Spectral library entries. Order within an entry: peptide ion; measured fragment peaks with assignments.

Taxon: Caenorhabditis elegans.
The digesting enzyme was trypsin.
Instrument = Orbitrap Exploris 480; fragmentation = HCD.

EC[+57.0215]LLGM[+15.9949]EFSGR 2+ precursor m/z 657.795
120.080 / 6 Imm-F
129.066 / 19
129.102 / 34
136.076 / 5
143.118 / 4
147.076 / 15
147.113 / 6
155.082 / 6
157.132 / 4
169.132 / 5
173.091 / 18
175.118 / 12 y1
181.060 / 4
183.149 / 10
197.127 / 5
199.071 / 6
199.179 / 6
201.086 / 28
201.123 / 3
211.143 / 8
215.138 / 9
226.118 / 4
232.139 / 7 y2
237.123 / 3
240.097 / 3
243.136 / 4
244.073 / 8
246.126 / 6 internal C[+57.0215]L-CO
262.086 / 9 a2
266.149 / 4
271.138 / 5
272.069 / 43 b2-H2O
274.121 / 7 internal C[+57.0215]L
290.079 / 55 b2
294.144 / 9
303.176 / 4
312.153 / 16
319.172 / 8 y3
339.663 / 4
357.159 / 11
371.190 / 4
385.151 / 42 b3-H2O
387.204 / 6 internal C[+57.0215]LL
403.162 / 24 b3
404.172 / 4
432.218 / 8
436.217 / 4
444.218 / 4
456.713 / 4 y8++
466.238 / 15 y4
486.758 / 4
487.267 / 17
530.245 / 4
545.300 / 12
548.768 / 4
555.256 / 5 b5-H2O
575.277 / 5
595.277 / 16 y5
628.314 / 4
631.315 / 4
644.326 / 5
678.321 / 8 y6-CH4SO
735.338 / 66 y7-CH4SO
742.311 / 10 y6
743.327 / 4
756.884 / 6
765.402 / 5
776.378 / 5
787.428 / 6
799.335 / 100 y7
829.426 / 8
829.917 / 7
848.419 / 34 y8-CH4SO
885.950 / 7
886.480 / 4
912.422 / 50 y8
916.472 / 5
961.514 / 26
962.492 / 8
973.517 / 12
990.497 / 5
1006.497 / 4
1025.506 / 24 y9
1045.518 / 12
1173.617 / 7
1287.681 / 4
P(correct): 99%

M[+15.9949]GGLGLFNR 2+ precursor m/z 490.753
120.080 / 35 Imm-F
128.070 / 5
129.101 / 21
130.086 / 9
136.075 / 10
141.065 / 7 b2-CH4SO
147.112 / 14
157.133 / 6
175.118 / 15 y1
177.068 / 10 a2
187.143 / 44
190.524 / 4
204.133 / 12
205.063 / 54 b2
262.084 / 27 b3
289.159 / 7 y2
347.174 / 6
422.226 / 12
427.217 / 15
436.230 / 36 y3
449.752 / 7
454.193 / 8
458.751 / 36 precursor-CH4SO++
472.203 / 8
481.271 / 6 b6-CH4SO
481.738 / 6
482.240 / 16 precursor-NH3++
549.310 / 24 y4
589.312 / 4 y5-NH3
594.370 / 10
606.333 / 100 y5
658.278 / 6
707.457 / 6
719.418 / 26 y6
740.242 / 4
748.372 / 10
765.389 / 9
776.437 / 27 y7
833.460 / 42 y8
843.438 / 34
844.453 / 11
858.231 / 5
944.525 / 9
982.411 / 5
P(correct): 99%

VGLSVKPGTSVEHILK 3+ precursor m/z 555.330
120.069 / 4
120.080 / 17
129.102 / 74 a2
130.086 / 7 y1-NH3
131.081 / 4
133.043 / 3
136.076 / 9
141.102 / 3
143.117 / 8
147.112 / 18 y1
157.097 / 21 b2
157.133 / 79
159.075 / 5
171.113 / 6
171.149 / 6
173.128 / 9
175.118 / 12
185.094 / 4
185.128 / 52
187.107 / 13
200.102 / 3
201.123 / 7
215.103 / 4
223.107 / 3
228.169 / 7
240.134 / 8 internal GLS-H2O
244.093 / 4
258.144 / 13 internal GLS
260.196 / 6 y2
261.158 / 3
267.107 / 3
276.154 / 4
278.122 / 4
282.180 / 4
296.134 / 6
300.154 / 10
307.142 / 30
311.207 / 4
320.123 / 4
339.200 / 11 b4-H2O
375.223 / 4
378.179 / 21
397.177 / 4
425.176 / 4
435.151 / 6
476.266 / 10
477.709 / 4
486.224 / 4
491.264 / 19
496.215 / 6
497.736 / 7
503.294 / 49
510.338 / 5 y4
518.742 / 7
529.324 / 12
532.302 / 17
540.805 / 11 y10++
549.978 / 5
568.311 / 4
575.338 / 13
582.816 / 4
585.870 / 14
596.817 / 9
604.851 / 14 y11++
606.288 / 17
619.270 / 9
621.388 / 42
624.840 / 3
639.377 / 8 y5
653.361 / 5
654.388 / 5 y12++
654.883 / 5 y12++ M+1
666.319 / 4
674.408 / 10
676.901 / 6
685.907 / 44
697.902 / 25 y13++
709.907 / 4
745.431 / 4 y14-H2O++
753.354 / 11
754.449 / 15 y14++
754.941 / 13
773.955 / 4 y15-H2O++
774.448 / 7 y15-NH3++
782.953 / 40 y15++
783.453 / 43 y15++ M+1
802.467 / 4
810.378 / 34
812.333 / 9
821.417 / 6
907.404 / 5
925.404 / 100
934.500 / 4
956.451 / 4
978.440 / 4
996.440 / 77
1062.596 / 5 y10-H2O
1063.577 / 4 y10-NH3
1080.598 / 64 y10
1208.704 / 4 y11
P(correct): 99%